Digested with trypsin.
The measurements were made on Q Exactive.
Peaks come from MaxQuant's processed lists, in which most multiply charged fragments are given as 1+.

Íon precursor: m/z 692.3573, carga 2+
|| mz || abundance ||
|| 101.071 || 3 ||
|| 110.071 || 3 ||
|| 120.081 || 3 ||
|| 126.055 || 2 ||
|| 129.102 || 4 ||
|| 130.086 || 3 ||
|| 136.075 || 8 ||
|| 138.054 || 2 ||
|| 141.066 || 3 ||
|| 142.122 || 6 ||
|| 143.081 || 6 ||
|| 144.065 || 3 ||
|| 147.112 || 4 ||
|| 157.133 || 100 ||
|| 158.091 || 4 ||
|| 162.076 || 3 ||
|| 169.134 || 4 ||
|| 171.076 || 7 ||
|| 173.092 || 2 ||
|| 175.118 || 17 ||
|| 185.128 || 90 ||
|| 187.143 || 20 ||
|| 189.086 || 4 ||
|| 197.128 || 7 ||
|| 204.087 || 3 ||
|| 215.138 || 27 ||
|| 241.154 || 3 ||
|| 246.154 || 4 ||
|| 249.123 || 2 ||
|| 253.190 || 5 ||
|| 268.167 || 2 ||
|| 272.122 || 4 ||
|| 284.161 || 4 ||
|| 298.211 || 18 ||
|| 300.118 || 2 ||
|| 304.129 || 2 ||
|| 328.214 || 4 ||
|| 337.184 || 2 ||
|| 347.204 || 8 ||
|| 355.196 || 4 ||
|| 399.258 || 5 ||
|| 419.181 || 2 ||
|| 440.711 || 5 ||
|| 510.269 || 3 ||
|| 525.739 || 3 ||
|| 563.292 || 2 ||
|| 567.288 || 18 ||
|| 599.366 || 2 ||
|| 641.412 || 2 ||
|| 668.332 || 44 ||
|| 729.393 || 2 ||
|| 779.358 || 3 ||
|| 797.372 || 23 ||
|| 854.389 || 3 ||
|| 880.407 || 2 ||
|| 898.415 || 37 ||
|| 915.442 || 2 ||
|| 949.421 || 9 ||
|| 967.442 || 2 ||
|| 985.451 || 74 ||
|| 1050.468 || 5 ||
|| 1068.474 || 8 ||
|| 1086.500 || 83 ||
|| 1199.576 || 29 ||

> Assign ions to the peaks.
y1 +R	175.118
y2 +A	246.154
y3 +T	347.204
y4 +Y	510.269
y5 +G	567.288
y6 +T	668.332
y7 +E	797.372
y8 +T	898.415
y9 +S	985.451
y10 +T	1086.500
y11 +I	1199.576
b2 +AI	185.128
b3 +I	298.211
b4 +T	399.258
y1-NH3	158.091
y7-H2O	779.358
y8-H2O	880.407
y8-H2O 2+	440.711
y9-H2O	967.442
a2	157.133
TS-H2O internal	171.076
TA internal	173.092
IT-CO internal	187.143
TS internal	189.086
IT-H2O internal	197.128
IT internal	215.138
imm. Y	136.075

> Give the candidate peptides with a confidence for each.
* AIITSTETGYTAR, 0.99

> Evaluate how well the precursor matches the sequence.
The m/z calculates to 692.3594, so the error is -3.0 ppm.

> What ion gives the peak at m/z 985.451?
The identity of the m/z 985.451 peak is y9: the last 9 residues (STETGYTAR), charge 1+.